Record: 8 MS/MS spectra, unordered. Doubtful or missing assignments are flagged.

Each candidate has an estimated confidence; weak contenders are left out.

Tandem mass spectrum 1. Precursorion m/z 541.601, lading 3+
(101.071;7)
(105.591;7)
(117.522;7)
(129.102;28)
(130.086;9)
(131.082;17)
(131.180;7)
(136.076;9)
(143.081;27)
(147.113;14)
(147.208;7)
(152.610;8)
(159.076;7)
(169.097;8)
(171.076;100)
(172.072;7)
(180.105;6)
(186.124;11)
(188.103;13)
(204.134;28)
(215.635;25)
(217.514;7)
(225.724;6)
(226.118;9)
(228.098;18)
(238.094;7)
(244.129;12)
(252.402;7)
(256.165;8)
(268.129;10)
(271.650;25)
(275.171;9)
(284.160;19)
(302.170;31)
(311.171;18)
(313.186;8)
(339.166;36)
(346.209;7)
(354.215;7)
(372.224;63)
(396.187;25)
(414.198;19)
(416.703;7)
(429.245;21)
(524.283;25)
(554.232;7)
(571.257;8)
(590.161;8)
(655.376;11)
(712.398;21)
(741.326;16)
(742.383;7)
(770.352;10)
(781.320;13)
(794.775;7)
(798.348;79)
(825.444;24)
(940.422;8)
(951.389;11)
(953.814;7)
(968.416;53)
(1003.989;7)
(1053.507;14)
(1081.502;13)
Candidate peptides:
- NGERGGP[Oxidation]GGP[Oxidation]GLP[Oxidation]GPAGK | 75%
Peaks accounted for:
y(1)-H2O: 129.102
y(1)-NH3: 130.086
int(GP[Oxidation]-CO): 143.081
y(1): 147.113
int(PA): 169.097
int(GP[Oxidation]): 171.076
b(2): 172.072
y(2)-H2O: 186.124
y(2): 204.134
int(GPA): 226.118
int(GGP[Oxidation]): 228.098
int(P[Oxidation]GP): 268.129
y(6)²⁺: 271.650
y(3): 275.171
int(P[Oxidation]GL): 284.160
int(P[Oxidation]GPA): 339.166
y(4)-H2O: 354.215
y(4): 372.224
int(P[Oxidation]GPAG): 396.187
y(5): 429.245
b(6)-NH3: 554.232
b(6): 571.257
y(7): 655.376
y(8): 712.398
b(8): 741.326
a(9): 770.352
b(9)-NH3: 781.320
b(9): 798.348
y(9): 825.444
a(11): 940.422
b(11)-NH3: 951.389
b(11): 968.416
a(12): 1053.507
b(12): 1081.502

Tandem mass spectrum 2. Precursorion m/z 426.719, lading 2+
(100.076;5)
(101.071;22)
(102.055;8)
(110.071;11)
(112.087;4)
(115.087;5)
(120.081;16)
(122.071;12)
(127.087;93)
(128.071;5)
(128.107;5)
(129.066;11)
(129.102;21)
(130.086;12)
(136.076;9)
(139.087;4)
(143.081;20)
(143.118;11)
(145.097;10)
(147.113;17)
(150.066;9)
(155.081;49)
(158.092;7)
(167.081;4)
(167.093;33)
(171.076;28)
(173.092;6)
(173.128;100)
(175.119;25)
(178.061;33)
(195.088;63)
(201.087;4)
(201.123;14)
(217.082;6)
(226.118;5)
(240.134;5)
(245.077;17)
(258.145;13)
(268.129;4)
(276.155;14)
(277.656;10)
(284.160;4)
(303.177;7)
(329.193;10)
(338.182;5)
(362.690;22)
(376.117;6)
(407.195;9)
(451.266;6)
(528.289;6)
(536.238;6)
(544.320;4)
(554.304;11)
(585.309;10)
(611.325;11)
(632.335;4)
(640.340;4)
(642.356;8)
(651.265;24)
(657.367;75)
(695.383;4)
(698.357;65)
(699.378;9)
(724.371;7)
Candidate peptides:
- GAP[Oxidation]GPQGPR | 40%
Peaks accounted for:
a(2): 101.071
R-NH3 immonium: 112.087
b(2): 129.066
y(1)-NH3: 158.092
y(1): 175.119
y(5)²⁺: 277.656
y(3): 329.193
y(7)²⁺: 362.690
y(5): 554.304
y(6): 611.325
y(7): 724.371

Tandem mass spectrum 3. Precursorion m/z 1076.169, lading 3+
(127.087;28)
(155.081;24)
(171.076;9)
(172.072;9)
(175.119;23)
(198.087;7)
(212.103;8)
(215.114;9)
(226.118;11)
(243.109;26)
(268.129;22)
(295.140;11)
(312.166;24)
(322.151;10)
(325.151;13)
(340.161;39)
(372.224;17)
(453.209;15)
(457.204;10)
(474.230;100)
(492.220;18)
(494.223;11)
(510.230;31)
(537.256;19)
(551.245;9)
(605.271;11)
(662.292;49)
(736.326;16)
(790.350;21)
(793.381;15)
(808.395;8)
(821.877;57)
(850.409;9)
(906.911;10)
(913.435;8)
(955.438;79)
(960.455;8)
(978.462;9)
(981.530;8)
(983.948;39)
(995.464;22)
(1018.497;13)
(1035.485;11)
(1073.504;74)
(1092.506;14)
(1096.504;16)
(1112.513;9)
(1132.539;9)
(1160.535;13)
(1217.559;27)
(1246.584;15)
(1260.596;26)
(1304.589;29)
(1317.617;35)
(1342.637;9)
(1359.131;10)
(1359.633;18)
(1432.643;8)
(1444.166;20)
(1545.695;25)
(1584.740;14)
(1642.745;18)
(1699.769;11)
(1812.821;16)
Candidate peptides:
- MAGGHGPDGPKGSPGPSGTPGDTGPPGLQGMP[Oxidation]GER | 60%
Peaks accounted for:
y(1): 175.119
y(4)-NH3: 457.204
y(4): 474.230
b(11)-H2O²⁺: 494.223
y(5): 605.271
y(6): 662.292
y(7): 790.350
y(9): 960.455

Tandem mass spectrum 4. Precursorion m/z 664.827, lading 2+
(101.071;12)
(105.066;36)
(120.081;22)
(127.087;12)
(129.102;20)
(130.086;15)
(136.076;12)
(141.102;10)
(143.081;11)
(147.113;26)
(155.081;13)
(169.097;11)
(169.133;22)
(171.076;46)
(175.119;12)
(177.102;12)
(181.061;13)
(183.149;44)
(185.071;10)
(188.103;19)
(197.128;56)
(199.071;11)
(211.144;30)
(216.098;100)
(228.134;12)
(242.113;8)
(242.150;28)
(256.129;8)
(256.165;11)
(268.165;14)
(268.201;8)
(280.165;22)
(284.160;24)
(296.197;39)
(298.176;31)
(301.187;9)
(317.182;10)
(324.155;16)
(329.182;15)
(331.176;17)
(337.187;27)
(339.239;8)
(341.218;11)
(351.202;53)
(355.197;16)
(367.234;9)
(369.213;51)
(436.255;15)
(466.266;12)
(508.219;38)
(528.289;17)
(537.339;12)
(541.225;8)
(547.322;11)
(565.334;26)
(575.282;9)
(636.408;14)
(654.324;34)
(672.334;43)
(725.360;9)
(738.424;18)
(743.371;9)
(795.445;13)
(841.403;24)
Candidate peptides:
- SQLQEAPPEW[Oxidation]K | 50%
- SQLQEAPP[Oxidation]EWK | 25%
Positional isomers that this scan does not fully resolve.
Peaks accounted for (first sequence):
Q immonium: 101.071
y(1)-H2O: 129.102
y(1)-NH3: 130.086
y(1): 147.113
a(2): 188.103
b(2)-NH3: 199.071
b(2): 216.098
a(3): 301.187
int(PPE): 324.155
b(3): 329.182
y(2)-H2O: 331.176
y(4): 575.282
y(5)-H2O: 654.324
y(5): 672.334
y(6)-H2O: 725.360
y(6): 743.371

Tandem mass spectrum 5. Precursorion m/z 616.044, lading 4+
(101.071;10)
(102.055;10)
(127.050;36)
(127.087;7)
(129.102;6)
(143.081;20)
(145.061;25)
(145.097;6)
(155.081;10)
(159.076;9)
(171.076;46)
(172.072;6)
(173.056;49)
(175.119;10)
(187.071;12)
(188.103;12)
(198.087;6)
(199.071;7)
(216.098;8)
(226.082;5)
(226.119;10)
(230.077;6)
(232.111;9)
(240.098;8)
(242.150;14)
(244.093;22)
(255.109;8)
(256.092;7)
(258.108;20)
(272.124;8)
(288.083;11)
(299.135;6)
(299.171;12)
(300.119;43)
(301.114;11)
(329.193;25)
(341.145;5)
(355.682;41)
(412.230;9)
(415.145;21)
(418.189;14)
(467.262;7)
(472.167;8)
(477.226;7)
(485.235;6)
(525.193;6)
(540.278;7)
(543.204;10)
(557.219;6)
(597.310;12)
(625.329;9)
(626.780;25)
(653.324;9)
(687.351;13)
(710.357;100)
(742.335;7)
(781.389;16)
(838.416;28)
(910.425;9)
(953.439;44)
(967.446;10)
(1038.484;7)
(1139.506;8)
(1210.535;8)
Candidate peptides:
- GEAGP[Oxidation]P[Oxidation]GKSLP[Oxidation]GEP[Oxidation]GLDGNP[Oxidation]GAPGPR | 20%
- GEAGP[Oxidation]P[Oxidation]GKSLP[Oxidation]GEP[Oxidation]GLDGNPGAP[Oxidation]GPR | 15%
Positional isomers that this scan does not fully resolve.
Peaks accounted for (first sequence):
E immonium: 102.055
a(2): 159.076
y(1): 175.119
b(2): 187.071
b(3)-H2O: 240.098
b(3): 258.108
y(3): 329.193
y(10)²⁺: 477.226
y(8): 781.389
y(9): 838.416
y(10): 953.439

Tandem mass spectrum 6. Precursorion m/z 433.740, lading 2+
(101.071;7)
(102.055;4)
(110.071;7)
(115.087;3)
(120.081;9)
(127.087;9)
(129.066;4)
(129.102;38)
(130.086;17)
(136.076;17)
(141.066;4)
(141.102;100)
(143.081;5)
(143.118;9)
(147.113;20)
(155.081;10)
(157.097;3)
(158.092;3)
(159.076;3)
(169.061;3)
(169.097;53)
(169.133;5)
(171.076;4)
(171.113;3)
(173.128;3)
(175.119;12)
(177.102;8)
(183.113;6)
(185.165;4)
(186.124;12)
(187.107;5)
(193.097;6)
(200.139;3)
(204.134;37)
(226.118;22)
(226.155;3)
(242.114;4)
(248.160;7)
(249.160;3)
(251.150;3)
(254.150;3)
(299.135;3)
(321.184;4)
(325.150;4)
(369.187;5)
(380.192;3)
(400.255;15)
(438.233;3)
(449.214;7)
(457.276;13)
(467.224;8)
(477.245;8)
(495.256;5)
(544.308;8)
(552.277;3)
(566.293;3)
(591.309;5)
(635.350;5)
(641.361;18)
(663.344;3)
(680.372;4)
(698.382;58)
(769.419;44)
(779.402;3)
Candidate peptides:
- PAGPSGPVGK | 99%
Peaks accounted for:
int(AG-CO): 101.071
int(GP-CO): 127.087
int(AG): 129.066
y(1)-H2O: 129.102
y(1)-NH3: 130.086
a(2): 141.102
y(1): 147.113
int(GP): 155.081
int(VG): 157.097
b(2): 169.097
y(2)-H2O: 186.124
y(2)-NH3: 187.107
y(2): 204.134
b(3): 226.118
int(GPS): 242.114
int(GPV): 254.150
int(GPSG): 299.135
y(7)²⁺: 321.184
y(4): 400.255
int(PSGPV): 438.233
b(6)-H2O: 449.214
y(5): 457.276
b(6): 467.224
int(PSGPVG): 495.256
y(6): 544.308
a(8): 635.350
y(7): 641.361
b(8): 663.344
y(8)-H2O: 680.372
y(8): 698.382
y(9): 769.419

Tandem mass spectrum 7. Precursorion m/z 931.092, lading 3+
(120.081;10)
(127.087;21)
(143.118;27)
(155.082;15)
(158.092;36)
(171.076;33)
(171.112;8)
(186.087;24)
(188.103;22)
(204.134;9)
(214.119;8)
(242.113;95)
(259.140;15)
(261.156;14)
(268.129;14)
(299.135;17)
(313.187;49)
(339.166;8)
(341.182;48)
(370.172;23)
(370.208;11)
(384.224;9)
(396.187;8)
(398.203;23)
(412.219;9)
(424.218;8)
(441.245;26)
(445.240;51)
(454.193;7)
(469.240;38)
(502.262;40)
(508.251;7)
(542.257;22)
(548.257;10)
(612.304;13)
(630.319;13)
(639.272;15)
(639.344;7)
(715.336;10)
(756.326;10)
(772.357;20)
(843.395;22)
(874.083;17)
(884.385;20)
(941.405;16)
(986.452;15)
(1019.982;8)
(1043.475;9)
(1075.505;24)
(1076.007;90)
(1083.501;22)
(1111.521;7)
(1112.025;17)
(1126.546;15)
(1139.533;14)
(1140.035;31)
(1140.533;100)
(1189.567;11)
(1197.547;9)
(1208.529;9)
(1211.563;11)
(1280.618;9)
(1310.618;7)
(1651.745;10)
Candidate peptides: no peptide assigned

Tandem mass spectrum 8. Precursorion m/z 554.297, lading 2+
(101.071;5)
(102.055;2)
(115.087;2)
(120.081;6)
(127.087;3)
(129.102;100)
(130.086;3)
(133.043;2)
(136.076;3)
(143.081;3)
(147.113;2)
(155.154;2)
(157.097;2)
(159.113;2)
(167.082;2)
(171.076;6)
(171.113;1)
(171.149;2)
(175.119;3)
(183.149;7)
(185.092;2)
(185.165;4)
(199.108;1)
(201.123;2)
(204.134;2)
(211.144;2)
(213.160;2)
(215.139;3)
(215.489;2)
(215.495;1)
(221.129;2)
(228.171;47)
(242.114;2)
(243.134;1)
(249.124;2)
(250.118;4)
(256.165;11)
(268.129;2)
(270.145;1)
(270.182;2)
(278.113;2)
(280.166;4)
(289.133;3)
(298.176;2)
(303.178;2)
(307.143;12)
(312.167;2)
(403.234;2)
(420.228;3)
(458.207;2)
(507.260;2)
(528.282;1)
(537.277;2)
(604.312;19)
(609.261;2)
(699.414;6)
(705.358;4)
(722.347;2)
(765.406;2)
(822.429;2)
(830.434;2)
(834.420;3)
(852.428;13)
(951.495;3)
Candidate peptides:
- [Carbamidomethyl]-VVFTPSIC[Carbamidomethyl]K | 85%
Peaks accounted for:
F immonium: 120.081
a(1): 129.102
y(1)-NH3: 130.086
C(cam) immonium: 133.043
y(1): 147.113
b(1): 157.097
int(PS-H2O): 167.082
int(TP-CO): 171.113
int(PS): 185.092
int(TP): 199.108
int(SI): 201.123
int(FT-CO): 221.129
a(2): 228.171
int(FT): 249.124
b(2): 256.165
int(PSI-H2O): 280.166
y(2)-H2O: 289.133
int(PSI): 298.176
y(2): 307.143
b(3): 403.234
y(3): 420.228
int(PSIC[Carbamidomethyl]): 458.207
y(4): 507.260
y(5): 604.312
y(6): 705.358
y(7)-H2O: 834.420
y(7): 852.428
y(8): 951.495

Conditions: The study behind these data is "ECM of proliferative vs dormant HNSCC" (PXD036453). The study's record names Homo sapiens and Mus musculus. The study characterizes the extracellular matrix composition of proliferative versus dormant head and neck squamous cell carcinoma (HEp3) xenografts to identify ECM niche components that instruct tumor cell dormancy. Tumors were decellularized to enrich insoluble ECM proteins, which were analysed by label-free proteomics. Experimental condition: strain: HEp3; material: tumor xenograft; health: head and neck squamous cell carcinoma; tumor state: proliferative; extract: decellularized ECM-enriched insoluble fraction. Cleavage enzyme: trypsin. Measured on LTQ Orbitrap Velos.